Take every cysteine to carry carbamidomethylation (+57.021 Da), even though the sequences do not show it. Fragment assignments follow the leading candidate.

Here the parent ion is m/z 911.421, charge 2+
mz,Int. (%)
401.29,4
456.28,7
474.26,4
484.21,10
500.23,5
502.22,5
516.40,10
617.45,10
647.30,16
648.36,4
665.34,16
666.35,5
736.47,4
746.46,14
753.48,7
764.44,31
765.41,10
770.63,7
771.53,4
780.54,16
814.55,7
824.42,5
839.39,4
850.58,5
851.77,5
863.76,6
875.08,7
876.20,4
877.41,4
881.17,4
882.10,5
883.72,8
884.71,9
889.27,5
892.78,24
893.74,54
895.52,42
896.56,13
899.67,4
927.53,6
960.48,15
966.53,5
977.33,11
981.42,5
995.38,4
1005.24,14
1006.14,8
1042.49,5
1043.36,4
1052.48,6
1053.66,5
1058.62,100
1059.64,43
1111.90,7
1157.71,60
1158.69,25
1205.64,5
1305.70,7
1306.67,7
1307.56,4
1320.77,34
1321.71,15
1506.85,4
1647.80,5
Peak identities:
y3 +LLR: 401.29
y4 +D: 516.40
y5 +T: 617.45
y6 +Y: 780.54
y7 +D: 895.52
y8 +Y: 1058.62
y9 +V: 1157.71
y10 +Y: 1320.77
y11 +W: 1506.85
b4: 502.22
b5 +Y: 665.34
b6 +V: 764.44
b7 +Y: 927.53
b8 +D: 1042.49
b9 +Y: 1205.64
b10 +T: 1306.67
b13 +DLL: 1647.80
b4-H2O: 484.21
b5-H2O: 647.30
b6-H2O: 746.46
a4: 474.26
a6: 736.47
b5 13C: 666.35
b6 13C: 765.41
y7 13C: 896.56
b8 13C: 1043.36
y8 13C: 1059.64
y9 13C: 1158.69
b10 13C: 1307.56
y10 13C: 1321.71
Likeliest peptide: EADWYVYDYTDLLR (99%)
Elemental formula: C85H116N18O27
Calculated monoisotopic mass: 1820.8257 Da
Matched intensity: 65%
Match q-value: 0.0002
Measured neutral mass: 1820.827 Da
Order taken from the database: E1-D3

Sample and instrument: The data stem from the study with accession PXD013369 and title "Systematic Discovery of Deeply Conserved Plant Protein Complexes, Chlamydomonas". Taxonomy: Chlamydomonas reinhardtii. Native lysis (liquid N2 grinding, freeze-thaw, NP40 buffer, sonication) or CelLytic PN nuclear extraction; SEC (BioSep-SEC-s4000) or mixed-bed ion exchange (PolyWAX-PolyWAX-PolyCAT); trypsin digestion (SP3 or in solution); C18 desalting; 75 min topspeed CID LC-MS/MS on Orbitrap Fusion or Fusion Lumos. Peptides were produced with trypsin as the protease. Expect fragment mass errors of up to 0.5 m/z.